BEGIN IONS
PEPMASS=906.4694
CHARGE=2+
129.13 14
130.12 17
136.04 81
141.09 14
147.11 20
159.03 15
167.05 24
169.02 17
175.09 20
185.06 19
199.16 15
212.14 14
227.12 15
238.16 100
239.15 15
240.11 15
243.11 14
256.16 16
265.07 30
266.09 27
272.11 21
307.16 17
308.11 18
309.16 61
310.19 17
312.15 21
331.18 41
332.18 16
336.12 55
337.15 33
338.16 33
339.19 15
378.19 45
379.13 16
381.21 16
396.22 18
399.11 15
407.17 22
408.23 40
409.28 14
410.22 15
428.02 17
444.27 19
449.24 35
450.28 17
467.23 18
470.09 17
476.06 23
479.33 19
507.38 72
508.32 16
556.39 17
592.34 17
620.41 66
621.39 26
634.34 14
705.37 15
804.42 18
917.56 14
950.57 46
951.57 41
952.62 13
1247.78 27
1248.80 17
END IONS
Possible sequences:
1) S(+79.97)PAASAPSLPPAAAVLPSK (confidence 95%)
Modified residues: phosphorylation on S1; Elemental formula: C78H131N20O27P; Error: +0.7 ppm; Matched intensity: 36%; From protein: Reticulon-4 (Rtn4, Q99P72); Protein positions: 109-127; Residues the ladder does not order: S1-P2, S5-A6, P7-L9, P10-V15, P17-S18
Fragment assignments: 129.13 (y1-18), 130.12 (y1-17), 147.11 (y1), 167.05 (b2-98), 238.16 (b3-98), 265.07 (b2), 308.11 (a3), 309.16 (b4-98), 331.18 (y3), 336.12 (b3), 396.22 (b5-98), 407.17 (b4), 444.27 (y4), 467.23 (b6-98), 476.06 (y10^2+ or b5-18), 634.34 (a7), 950.57 (y10), 1247.78 (y13), 1248.80 (y13 13C)

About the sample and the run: The biological source of the sample is Mus musculus. The mass spectrometer was Orbitrap Fusion Lumos. Low-resolution MS/MS; allow 0.5 m/z on fragment masses.